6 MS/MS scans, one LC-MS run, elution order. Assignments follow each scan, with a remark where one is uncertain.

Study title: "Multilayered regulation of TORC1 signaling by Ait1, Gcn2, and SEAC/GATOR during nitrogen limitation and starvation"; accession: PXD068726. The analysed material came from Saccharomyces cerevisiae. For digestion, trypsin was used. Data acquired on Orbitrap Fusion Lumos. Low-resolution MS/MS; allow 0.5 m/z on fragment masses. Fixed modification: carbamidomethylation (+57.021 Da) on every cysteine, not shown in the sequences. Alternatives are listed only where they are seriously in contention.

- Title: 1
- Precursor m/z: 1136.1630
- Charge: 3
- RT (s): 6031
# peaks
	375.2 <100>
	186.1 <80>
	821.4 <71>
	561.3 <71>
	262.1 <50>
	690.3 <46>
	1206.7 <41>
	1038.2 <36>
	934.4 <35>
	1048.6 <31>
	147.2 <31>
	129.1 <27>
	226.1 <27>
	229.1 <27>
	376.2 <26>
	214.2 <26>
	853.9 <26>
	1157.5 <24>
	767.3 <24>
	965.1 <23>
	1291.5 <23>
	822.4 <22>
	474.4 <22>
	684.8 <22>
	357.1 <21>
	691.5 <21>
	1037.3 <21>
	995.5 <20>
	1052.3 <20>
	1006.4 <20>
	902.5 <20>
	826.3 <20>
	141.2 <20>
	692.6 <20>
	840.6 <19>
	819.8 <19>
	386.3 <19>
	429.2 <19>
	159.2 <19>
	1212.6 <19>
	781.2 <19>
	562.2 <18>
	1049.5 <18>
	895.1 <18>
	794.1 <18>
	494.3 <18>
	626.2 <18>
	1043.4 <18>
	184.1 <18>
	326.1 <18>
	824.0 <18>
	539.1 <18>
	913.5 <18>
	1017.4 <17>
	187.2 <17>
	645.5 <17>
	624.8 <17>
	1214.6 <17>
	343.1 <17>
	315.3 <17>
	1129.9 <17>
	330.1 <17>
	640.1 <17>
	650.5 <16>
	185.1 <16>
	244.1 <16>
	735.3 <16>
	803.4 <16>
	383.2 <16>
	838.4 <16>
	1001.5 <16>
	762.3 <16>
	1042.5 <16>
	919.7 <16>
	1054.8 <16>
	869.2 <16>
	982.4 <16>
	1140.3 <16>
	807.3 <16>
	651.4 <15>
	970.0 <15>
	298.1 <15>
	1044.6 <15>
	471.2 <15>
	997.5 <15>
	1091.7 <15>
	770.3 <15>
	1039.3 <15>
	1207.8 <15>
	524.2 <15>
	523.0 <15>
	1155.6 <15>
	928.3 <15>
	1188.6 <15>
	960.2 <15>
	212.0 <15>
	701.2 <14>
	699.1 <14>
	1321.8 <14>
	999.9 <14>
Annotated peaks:
147.2: y1
262.1: y2
375.2: y3
474.4: y4
561.3: y5
690.3: y6
821.4: y7
934.4: y8
1048.6: y9
1206.7: y11
1321.8: y12
214.2: b2
913.5: b8
1043.4: b19 2+
129.1: y1-H2O
244.1: y2-H2O
803.4: y7-H2O
1188.6: y11-H2O
186.1: a2
376.2: y3 iso1
562.2: y5 iso1
822.4: y7 iso1
1049.5: y9 iso1
1207.8: y11 iso1
Rank 1: NVNNNKNDSNDDNNGNNNNDASNLMESVLDK
Chance of being right: 0.90
Other contenders: -

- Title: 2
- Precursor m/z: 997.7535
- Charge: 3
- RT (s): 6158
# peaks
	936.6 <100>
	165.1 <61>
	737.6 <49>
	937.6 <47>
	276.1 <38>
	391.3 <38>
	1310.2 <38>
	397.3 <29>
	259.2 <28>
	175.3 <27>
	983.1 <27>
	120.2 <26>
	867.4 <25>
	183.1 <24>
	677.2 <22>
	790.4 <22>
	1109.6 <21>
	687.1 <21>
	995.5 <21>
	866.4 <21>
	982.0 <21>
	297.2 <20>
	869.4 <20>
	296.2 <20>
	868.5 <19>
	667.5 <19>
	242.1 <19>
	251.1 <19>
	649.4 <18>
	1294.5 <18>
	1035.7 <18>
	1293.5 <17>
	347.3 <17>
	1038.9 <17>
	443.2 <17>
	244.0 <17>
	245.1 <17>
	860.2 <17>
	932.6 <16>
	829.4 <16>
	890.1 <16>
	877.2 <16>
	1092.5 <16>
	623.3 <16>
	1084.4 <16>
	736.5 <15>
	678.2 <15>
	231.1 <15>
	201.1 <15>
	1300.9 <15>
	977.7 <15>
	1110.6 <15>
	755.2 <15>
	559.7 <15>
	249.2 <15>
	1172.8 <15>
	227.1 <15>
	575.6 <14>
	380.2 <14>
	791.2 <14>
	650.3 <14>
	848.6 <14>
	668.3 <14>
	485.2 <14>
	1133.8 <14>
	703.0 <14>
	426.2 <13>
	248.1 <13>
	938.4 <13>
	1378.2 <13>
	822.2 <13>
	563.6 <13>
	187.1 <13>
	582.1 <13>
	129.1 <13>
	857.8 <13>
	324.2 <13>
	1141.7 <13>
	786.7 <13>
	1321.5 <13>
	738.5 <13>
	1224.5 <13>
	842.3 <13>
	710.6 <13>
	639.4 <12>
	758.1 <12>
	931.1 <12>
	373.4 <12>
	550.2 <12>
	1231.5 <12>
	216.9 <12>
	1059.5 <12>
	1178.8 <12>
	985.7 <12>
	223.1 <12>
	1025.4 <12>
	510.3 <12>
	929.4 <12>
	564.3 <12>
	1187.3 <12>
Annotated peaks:
175.3: y1
347.3: y3
623.3: y5
737.6: y6
866.4: y7
995.5: y8
1109.6: y9
1224.5: y10
391.3: b3
649.4: b5
1092.5: y9-NH3
1293.5: y11-H3PO4
259.2: b2-NH3 or y2-NH3
276.1: y2 or b2
120.2: F immonium
738.5: y6 iso1
1110.6: y9 iso1
1294.5: y11-H3PO4 iso1
Rank 1: FQDEEQTEHLTELS(+79.97)DNEENFEATR
Chance of being right: 0.50
Other contenders: FQDEEQT(+79.97)EHLTELSDNEENFEATR [0.30]; FQDEEQTEHLT(+79.97)ELSDNEENFEATR [0.20]

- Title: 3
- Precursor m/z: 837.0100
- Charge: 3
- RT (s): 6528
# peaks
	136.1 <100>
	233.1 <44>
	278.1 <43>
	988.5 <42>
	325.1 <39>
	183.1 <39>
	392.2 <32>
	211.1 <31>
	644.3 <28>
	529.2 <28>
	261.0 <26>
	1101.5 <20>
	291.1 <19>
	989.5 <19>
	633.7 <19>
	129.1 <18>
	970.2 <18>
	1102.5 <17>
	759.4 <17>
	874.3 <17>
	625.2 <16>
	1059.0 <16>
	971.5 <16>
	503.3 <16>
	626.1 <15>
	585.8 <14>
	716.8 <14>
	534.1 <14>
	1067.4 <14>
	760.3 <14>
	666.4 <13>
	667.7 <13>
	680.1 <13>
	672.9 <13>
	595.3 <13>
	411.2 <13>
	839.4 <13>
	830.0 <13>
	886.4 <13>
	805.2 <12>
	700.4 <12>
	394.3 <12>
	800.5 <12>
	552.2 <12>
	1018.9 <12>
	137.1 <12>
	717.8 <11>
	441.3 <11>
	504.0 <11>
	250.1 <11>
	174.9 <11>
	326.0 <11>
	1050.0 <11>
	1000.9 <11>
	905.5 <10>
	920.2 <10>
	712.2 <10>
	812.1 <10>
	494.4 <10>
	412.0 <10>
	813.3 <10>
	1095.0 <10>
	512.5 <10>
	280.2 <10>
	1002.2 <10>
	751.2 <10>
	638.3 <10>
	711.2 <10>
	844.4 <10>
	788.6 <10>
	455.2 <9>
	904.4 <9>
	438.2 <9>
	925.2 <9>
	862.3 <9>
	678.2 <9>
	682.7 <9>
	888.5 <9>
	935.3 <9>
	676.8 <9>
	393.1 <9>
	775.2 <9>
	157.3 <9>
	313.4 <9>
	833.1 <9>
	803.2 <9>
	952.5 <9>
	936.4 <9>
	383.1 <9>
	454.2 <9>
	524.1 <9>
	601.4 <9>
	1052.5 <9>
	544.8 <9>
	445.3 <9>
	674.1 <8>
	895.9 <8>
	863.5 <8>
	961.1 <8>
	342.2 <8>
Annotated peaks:
291.1: y3
392.2: y4
529.2: y5
644.3: y6
759.4: y7
874.3: y8
988.5: y9
1101.5: y10
278.1: b2
250.1: a2
136.1: Y immonium
393.1: y4 iso1
989.5: y9 iso1
1102.5: y10 iso1
Rank 1: YNPLNS(+79.97)S(+79.97)ASNSLLNDDDHTSGK
Chance of being right: 0.30
Other contenders: YNPLNS(+79.97)SASNS(+79.97)LLNDDDHTSGK [0.15]; YNPLNSSAS(+79.97)NS(+79.97)LLNDDDHTSGK [0.15]; YNPLNSS(+79.97)ASNS(+79.97)LLNDDDHTSGK [0.10]; other [0.30]

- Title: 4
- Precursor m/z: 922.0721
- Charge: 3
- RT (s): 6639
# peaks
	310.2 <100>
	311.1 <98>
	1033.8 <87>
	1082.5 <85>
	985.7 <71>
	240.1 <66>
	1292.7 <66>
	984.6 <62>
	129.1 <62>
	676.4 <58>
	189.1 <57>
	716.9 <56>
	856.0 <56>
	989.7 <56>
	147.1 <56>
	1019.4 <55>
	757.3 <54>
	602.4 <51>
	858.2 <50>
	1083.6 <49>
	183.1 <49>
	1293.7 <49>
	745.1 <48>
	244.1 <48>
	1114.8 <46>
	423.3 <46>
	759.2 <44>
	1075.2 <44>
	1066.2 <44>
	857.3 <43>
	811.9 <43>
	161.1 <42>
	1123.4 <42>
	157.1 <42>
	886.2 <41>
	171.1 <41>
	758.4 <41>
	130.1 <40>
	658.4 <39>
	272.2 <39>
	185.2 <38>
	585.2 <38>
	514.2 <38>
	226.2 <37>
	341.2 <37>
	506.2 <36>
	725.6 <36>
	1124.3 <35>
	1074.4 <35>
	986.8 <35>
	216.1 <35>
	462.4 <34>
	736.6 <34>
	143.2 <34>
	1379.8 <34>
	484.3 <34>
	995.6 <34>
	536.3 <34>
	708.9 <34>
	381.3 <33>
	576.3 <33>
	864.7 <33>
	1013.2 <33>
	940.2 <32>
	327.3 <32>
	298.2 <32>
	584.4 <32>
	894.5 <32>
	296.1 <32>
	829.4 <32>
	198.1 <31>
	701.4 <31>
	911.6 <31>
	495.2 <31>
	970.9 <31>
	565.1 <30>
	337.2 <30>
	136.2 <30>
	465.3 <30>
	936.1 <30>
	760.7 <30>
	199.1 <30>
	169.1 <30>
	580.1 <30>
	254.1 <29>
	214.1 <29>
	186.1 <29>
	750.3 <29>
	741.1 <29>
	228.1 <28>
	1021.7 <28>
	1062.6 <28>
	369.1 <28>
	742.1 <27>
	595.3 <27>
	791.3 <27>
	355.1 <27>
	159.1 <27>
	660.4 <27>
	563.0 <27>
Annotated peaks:
147.1: y1
310.2: y2
423.3: y3
536.3: y4
894.5: y7
995.6: y8
1082.5: y9
1292.7: y11
1033.8: y18 2+
189.1: b2
1114.8: b20 2+
129.1: y1-H2O
514.2: b5-H3PO4
1066.2: b20-H3PO4 2+
161.1: a2
595.3: y15 3+ or b5-NH3
936.1: b17 2+ or y17-H3PO4 2+
136.2: Y immonium
1083.6: y9 iso1
1293.7: y11 iso1
Rank 1: STT(+79.97)NQSPVSDHAS(+79.97)PISTDQDLIYK
Chance of being right: 0.20
Other contenders: STTNQS(+79.97)PVSDHAS(+79.97)PISTDQDLIYK [0.15]; ST(+79.97)TNQSPVSDHAS(+79.97)PISTDQDLIYK [0.10]; S(+79.97)TTNQSPVSDHAS(+79.97)PISTDQDLIYK [0.10]; other [0.45]

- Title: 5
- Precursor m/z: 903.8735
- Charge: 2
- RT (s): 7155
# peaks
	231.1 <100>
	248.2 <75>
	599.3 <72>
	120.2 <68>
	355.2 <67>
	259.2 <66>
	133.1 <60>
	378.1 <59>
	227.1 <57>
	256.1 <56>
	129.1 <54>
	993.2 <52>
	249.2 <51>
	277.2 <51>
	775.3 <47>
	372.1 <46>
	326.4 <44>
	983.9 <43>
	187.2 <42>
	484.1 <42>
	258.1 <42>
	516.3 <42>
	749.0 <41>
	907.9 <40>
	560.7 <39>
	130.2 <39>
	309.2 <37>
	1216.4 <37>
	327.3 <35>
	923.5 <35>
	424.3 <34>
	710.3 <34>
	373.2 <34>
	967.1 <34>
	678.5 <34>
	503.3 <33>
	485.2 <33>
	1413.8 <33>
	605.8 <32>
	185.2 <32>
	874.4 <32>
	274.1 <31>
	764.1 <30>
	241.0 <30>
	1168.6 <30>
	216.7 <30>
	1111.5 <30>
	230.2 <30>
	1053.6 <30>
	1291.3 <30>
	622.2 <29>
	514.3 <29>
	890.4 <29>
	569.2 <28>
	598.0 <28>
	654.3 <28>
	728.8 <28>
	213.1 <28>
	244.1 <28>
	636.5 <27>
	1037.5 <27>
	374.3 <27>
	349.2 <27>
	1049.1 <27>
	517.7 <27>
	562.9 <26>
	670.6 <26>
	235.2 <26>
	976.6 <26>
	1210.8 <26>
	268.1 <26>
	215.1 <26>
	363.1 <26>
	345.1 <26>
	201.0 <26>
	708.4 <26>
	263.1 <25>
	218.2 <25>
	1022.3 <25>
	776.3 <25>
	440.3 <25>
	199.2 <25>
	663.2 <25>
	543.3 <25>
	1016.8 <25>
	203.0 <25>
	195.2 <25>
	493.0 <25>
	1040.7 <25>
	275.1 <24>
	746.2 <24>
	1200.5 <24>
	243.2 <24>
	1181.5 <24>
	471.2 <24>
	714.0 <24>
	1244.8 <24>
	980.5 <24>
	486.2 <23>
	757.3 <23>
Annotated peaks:
133.1: y1
248.2: y2
363.1: y3
243.2: b2
424.3: b3
1168.6: b10
230.2: y2-H2O
326.4: b3-H3PO4
503.3: b4-H2O
890.4: b8-H2O
923.5: b9-H3PO4
215.1: a2
622.2: y5-NH3 or a5
120.2: F immonium
Rank 1: KNT(+79.97)PENGSLFEFDDN
Chance of being right: 0.95
Other contenders: KNTPENGS(+79.97)LFEFDDN [0.05]

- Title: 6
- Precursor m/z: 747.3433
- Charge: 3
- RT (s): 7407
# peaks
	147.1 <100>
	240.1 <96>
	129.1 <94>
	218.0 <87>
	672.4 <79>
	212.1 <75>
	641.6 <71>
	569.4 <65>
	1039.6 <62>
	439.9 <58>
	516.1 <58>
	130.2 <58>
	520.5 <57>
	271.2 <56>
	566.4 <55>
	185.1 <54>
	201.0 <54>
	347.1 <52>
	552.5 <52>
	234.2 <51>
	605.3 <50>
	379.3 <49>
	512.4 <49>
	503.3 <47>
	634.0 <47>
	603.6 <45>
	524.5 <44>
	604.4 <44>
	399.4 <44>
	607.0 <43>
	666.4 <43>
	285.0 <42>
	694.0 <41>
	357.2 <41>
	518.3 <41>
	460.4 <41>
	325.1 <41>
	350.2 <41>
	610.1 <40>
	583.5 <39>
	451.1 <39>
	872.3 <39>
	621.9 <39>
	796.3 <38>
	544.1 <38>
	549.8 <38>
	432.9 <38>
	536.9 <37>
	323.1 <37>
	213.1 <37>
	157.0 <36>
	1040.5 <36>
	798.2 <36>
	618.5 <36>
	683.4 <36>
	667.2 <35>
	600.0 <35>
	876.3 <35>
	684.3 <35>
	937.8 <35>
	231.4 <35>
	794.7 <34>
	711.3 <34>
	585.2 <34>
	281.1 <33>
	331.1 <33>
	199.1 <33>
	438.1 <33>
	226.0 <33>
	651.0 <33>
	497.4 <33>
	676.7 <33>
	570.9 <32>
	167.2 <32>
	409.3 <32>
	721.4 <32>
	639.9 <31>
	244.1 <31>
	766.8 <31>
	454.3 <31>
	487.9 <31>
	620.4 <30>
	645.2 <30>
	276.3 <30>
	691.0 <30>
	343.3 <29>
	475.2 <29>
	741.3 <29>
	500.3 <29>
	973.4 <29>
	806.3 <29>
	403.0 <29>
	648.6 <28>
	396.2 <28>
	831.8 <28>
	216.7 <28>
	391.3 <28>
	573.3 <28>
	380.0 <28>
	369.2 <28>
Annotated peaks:
147.1: y1
234.2: y2
460.4: y4
672.4: y6
569.4: y10 2+
766.8: y14 2+
831.8: y15 2+
218.0: b2
331.1: b3
216.7: b4 2+
552.5: b10 2+
Rank 1: GCLTFEPNPSPNSS(+79.97)PDLLSK
Chance of being right: 0.90
Other contenders: GCLTFEPNPSPNS(+79.97)SPDLLSK [0.05]